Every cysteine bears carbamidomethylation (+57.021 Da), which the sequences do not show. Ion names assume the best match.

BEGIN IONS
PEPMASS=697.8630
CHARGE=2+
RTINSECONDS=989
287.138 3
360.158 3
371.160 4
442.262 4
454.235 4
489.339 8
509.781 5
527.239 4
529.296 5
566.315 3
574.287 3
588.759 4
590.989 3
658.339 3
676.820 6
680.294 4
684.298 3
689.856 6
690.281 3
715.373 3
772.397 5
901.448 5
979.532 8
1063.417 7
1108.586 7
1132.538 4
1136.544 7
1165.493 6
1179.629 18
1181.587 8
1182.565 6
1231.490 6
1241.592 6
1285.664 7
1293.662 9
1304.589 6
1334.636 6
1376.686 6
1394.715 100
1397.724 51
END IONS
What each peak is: 489.339 -> y4, 979.532 -> y8, 1108.586 -> y9 +E, 1179.629 -> y10 +A, 1293.662 -> y11 +N, 287.138 -> b3 +TNA, 1394.715 -> parent
Sequence: TNAEN[Deamidated]EFVTIKK
Probability correct: 0.65
Neutral mass: 1393.711 Da

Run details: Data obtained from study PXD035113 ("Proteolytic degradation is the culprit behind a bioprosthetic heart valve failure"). The biological material was derived from Homo sapiens. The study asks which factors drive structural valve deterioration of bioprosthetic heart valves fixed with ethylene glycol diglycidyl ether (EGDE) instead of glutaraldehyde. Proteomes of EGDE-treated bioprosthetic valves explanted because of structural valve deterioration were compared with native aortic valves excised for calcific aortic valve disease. Protein digestion was performed with trypsin. The data come from maXis.